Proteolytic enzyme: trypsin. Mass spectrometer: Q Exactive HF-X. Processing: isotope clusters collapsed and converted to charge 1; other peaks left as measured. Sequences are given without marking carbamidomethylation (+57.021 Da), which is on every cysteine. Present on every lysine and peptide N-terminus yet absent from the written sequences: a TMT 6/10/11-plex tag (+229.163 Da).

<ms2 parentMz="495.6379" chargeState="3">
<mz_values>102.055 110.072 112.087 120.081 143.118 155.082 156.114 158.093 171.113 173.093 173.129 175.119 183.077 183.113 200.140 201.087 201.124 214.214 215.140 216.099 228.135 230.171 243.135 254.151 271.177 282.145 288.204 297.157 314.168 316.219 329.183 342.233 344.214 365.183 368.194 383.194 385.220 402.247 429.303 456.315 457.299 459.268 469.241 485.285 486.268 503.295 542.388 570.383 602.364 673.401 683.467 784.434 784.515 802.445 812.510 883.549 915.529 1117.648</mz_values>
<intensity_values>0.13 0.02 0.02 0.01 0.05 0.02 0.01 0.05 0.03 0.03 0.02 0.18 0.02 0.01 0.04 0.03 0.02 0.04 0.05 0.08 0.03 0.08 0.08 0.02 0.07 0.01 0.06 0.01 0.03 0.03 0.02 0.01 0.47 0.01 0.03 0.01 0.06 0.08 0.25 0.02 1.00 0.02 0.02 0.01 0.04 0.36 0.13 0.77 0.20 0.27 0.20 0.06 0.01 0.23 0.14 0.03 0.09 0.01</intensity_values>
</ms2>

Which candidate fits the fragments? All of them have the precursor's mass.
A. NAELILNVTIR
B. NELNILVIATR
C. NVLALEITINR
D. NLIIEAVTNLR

It's D: NLIIEAVTNLR. Matched b and y ion counts: 5 for A, 2 for B, 4 for C and 14 for D.

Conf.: 0.99
Peak assignments: imm(E) = 102.055 | imm(R-NH3) = 112.087 | int AV-CO = 143.118 | y1-NH3 = 158.093 | int AV = 171.113 | int EA-CO = 173.093 | int VT-CO = 173.129 | y1 = 175.119 | int EA-H2O = 183.077 | int VT-H2O = 183.113 | int NL-CO = 200.140 | int EA = 201.087 | int VT = 201.124 | int IE-CO = 215.140 | int TN = 216.099 | int NL = 228.135 | tag ion = 230.171 | int IE = 243.135 | y2-NH3 = 271.177 | y2 = 288.204 | a1 = 316.219 | int TNL = 329.183 | b1 = 344.214 | y3-NH3 = 385.220 | y3 = 402.247 | a2 = 429.303 | b2 = 457.299 | y4-H2O = 485.285 | y4-NH3 = 486.268 | y4 = 503.295 | a3 = 542.388 | b3 = 570.383 | y5 = 602.364 | y6 = 673.401 | b4 = 683.467 | y7-H2O = 784.434 | a5 = 784.515 | y7 = 802.445 | b5 = 812.510 | b6 = 883.549 | y8 = 915.529